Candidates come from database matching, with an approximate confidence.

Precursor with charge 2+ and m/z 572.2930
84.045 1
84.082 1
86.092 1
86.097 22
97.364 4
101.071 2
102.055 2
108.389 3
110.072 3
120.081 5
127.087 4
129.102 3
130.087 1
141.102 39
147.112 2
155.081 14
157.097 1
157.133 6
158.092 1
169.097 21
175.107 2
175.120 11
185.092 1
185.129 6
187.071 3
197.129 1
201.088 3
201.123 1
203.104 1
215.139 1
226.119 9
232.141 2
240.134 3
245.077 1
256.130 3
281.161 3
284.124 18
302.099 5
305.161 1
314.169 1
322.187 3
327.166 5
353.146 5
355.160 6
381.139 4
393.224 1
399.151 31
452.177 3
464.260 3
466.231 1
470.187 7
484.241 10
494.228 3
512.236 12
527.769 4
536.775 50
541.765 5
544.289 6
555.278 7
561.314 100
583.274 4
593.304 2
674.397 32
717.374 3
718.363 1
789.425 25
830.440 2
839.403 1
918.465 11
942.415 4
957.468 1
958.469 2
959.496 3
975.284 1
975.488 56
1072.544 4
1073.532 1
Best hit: APGEDIPAAFR, 0.99
PTMs: none; Monoisotopic mass: 1142.5720 Da; Backbone bonds with an ion: 10 of 10; Organism: Paracoccus denitrificans; Precursor neutral mass: 1142.571 Da; Order not shown by the fragments: none
Ion assignments: 561.314: y5, 975.488: y9, 536.775: y10++, 141.102: a2, 674.397: y6, 399.151: int PGED, 789.425: y7, 86.097: imm L/I, 169.097: b2, 284.124: int PGE, 155.081: int PG, 512.236: int PGEDI, 175.120: y1, 918.465: y8, 226.119: b3, 555.278: a6, 470.187: b5, 355.160: b4, 544.289: y5-NH3, 302.099: int GED, 120.081: imm F, 327.166: a4, 1072.544: y10, 127.087: int PG-CO, 527.769: y10-H2O++, 583.274: b6, 452.177: b5-H2O, 322.187: y2, 464.260: y4, 281.161: y5++, 187.071: int GE, 240.134: int PAA, 102.055: imm E, 958.469: y9-NH3, 84.045: imm E-H2O, 158.092: y1-NH3, 957.468: y9-H2O, 305.161: y2-NH3, 393.224: y3, 245.077: int ED

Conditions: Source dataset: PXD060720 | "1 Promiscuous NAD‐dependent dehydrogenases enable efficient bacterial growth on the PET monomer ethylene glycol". Organism of origin: Paracoccus denitrificans SD1. Protein digestion was performed with trypsin. The peptide ions were fragmented by HCD; the mass spectrometer was Orbitrap Exploris 480.